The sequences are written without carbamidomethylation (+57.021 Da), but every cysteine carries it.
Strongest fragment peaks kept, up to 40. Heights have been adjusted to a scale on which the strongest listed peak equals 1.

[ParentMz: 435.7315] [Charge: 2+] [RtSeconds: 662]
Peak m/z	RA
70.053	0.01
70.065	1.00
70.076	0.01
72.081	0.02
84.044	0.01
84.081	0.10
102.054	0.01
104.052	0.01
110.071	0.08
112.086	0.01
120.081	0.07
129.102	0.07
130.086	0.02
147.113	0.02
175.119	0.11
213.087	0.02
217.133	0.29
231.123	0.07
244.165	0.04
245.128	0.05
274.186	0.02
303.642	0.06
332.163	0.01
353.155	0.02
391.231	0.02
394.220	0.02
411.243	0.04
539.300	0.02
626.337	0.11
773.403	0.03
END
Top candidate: PFSQHVR
Match confidence: secure
Modifications: none
Formula: C39H59N13O10
Theoretical neutral mass: 869.4508 Da
Precursor error: -2.7 ppm
Intensity explained: 81%
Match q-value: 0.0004
Taxon: Homo sapiens
Observed mass: 869.448 Da
Labelled peaks: 175.12 = y1, 274.19 = y2, 411.24 = y3, 539.30 = y4, 626.34 = y5, 773.40 = y6, 245.13 = b2, 332.16 = b3, 394.22 = y3-NH3, 217.13 = a2, 353.16 = internal SQH, 70.07 = imm. P, 72.08 = imm. V, 84.04 = imm. Q-NH3, 110.07 = imm. H, 112.09 = imm. R-NH3, 120.08 = imm. F

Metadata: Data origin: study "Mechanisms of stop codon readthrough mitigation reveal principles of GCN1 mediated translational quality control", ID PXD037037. The study's record names Caenorhabditis elegans and Homo sapiens. Proteolytic enzyme: trypsin. Instrument: Q Exactive HF, HCD.